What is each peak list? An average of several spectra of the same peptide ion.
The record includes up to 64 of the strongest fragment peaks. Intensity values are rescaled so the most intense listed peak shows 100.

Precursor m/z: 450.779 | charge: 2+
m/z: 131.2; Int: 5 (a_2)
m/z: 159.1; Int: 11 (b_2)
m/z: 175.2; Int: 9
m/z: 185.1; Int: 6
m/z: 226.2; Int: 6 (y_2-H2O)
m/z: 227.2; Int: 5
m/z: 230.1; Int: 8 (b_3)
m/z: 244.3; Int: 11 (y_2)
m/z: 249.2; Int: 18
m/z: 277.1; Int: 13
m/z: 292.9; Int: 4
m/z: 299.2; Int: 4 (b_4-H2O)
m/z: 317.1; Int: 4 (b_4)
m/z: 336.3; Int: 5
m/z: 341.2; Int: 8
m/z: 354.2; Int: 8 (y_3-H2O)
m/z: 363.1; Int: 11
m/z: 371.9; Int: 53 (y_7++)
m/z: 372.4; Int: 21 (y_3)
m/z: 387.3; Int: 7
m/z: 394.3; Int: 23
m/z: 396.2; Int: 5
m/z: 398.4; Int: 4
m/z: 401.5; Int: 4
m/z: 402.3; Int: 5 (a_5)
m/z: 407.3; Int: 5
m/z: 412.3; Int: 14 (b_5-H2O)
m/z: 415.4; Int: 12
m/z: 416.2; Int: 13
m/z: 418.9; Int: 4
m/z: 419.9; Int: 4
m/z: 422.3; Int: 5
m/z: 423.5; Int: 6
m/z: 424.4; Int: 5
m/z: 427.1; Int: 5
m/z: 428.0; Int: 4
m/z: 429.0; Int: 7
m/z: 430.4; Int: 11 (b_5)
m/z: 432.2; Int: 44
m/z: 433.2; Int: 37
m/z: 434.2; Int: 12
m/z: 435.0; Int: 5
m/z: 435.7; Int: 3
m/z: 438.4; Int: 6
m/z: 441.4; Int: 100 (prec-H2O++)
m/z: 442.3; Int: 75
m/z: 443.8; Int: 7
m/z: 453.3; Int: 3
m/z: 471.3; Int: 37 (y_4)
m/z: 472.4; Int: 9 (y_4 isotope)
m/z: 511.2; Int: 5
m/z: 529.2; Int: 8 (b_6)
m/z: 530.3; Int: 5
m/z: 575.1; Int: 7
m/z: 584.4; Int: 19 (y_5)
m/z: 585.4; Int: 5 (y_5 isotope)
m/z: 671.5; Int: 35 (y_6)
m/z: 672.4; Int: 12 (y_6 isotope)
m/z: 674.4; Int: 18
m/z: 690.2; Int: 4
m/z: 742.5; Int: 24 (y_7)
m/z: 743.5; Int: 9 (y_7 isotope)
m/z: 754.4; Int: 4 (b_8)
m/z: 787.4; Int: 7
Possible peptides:
  SAASLVKPK: 99%
Monoisotopic mass: 899.5440 Da
Explained intensity: 50%
Protein match: Uncharacterized mitochondrial carrier C1442.03 (SPCC1442.03, Q76PC3)
Organism: Schizosaccharomyces pombe

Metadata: The sample under study is from Schizosaccharomyces pombe. The method of fragmentation was CID. The fragment scans are low resolution (about ±0.5 m/z).